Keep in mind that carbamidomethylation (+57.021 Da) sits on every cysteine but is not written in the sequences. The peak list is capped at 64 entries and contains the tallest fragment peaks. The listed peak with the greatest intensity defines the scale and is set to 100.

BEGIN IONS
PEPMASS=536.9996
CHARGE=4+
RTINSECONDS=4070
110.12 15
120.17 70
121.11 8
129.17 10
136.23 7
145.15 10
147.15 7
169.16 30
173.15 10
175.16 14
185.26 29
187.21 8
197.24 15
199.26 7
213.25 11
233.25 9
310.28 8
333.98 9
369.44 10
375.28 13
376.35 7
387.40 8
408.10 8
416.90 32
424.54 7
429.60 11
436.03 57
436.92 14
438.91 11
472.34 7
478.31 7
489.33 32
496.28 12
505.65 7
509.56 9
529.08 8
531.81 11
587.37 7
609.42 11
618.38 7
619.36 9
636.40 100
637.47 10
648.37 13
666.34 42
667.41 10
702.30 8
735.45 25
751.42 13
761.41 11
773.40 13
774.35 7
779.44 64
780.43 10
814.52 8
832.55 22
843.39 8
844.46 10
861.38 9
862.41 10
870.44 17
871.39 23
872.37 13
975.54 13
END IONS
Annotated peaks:
120.17  immonium F
436.03  y7^2+
666.34  b6
185.26  y3^2+
870.44  y7
110.12  immonium H
175.16  y1
773.40  y6
648.37  b6-H2O
145.15  a2
667.41  b6 M+1
173.15  b2
369.44  y3
509.56  y8^2+
333.98  b6^2+
702.30  y5
387.40  y6^2+
774.35  y6 M+1
587.37  y4
Putative IDs:
* ATLQHDVFDTFPADW[+31.9898]HGR (90%)
Molecular formula: C96H133N27O30; Theoretical neutral mass: 2143.9712 Da; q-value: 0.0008; Order taken from the database: A1-T2, L3-D6, V7-T10, H16-G17

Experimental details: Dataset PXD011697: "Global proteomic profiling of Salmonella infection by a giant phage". In terms of species, the sample is from Salmonella phage SPN3US. The peptides come from proteins digested with trypsin. Acquired on Orbitrap Fusion Lumos. The fragment scans are low resolution (about ±0.5 m/z).